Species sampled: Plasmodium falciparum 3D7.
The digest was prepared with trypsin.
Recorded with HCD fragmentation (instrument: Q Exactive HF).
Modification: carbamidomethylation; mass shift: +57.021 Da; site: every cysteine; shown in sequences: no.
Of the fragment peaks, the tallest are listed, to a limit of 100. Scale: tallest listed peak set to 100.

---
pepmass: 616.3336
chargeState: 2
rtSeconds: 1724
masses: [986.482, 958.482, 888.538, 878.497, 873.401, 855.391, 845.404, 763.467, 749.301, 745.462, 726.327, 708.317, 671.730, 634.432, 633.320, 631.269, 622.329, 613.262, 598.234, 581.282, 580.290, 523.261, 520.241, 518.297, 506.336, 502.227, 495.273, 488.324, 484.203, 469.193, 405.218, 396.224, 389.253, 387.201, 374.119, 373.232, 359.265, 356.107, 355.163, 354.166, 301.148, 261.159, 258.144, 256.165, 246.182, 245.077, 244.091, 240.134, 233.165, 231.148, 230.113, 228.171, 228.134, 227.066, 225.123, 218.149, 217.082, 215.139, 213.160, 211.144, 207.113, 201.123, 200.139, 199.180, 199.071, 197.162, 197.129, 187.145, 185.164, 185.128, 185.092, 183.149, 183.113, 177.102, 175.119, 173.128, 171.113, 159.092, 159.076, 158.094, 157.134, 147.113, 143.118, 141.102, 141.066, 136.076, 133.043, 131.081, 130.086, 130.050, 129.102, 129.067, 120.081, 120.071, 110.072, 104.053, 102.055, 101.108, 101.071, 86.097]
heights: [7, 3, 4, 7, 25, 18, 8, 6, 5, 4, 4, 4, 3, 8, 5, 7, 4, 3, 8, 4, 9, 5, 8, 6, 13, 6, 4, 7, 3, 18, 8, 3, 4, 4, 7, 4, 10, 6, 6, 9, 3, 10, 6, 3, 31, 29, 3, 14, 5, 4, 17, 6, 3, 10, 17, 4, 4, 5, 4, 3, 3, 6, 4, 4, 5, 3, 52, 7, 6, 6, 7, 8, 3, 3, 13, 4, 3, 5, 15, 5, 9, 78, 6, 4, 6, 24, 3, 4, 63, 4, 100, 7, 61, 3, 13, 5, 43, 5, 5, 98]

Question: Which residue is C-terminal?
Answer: Lysine, i.e. K.

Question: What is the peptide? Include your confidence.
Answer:
  [Gln->pyro-Glu]-QLEDEKFIVK (0.99)

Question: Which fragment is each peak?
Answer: {"86.10": "Imm-L/I", "101.07": "Imm-Q", "101.11": "Imm-K", "102.06": "Imm-E", "120.08": "Imm-F", "129.10": "y_1-H2O", "130.09": "y_1-NH3", "147.11": "y_1", "185.16": "IV-CO internal", "197.13": "a_2", "207.11": "b_2-H2O", "213.16": "IV internal", "217.08": "ED-CO internal", "225.12": "b_2", "227.07": "ED-H2O internal", "228.17": "y_2-H2O", "233.17": "FI-CO internal", "240.13": "EK-H2O internal", "245.08": "ED internal", "246.18": "y_2", "258.14": "EK internal", "261.16": "FI internal", "354.17": "b_3", "356.11": "EDE-H2O internal", "359.27": "y_3", "373.23": "y_6-H2O²⁺", "374.12": "EDE internal", "389.25": "KFI internal", "469.19": "b_4", "488.32": "y_4-H2O", "495.27": "y_8-H2O²⁺", "506.34": "y_4", "518.30": "EKFI internal", "520.24": "DEKF internal", "598.23": "b_5", "634.43": "y_5", "708.32": "b_6-H2O", "726.33": "b_6", "745.46": "y_6-H2O", "763.47": "y_6", "845.40": "a_7", "855.39": "b_7-H2O", "873.40": "b_7", "878.50": "y_7", "958.48": "a_8", "986.48": "b_8"}

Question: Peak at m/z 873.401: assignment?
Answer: You are looking at b_7 at m/z 873.401, which corresponds to the first 7 residues (QLEDEKF), charge 1+.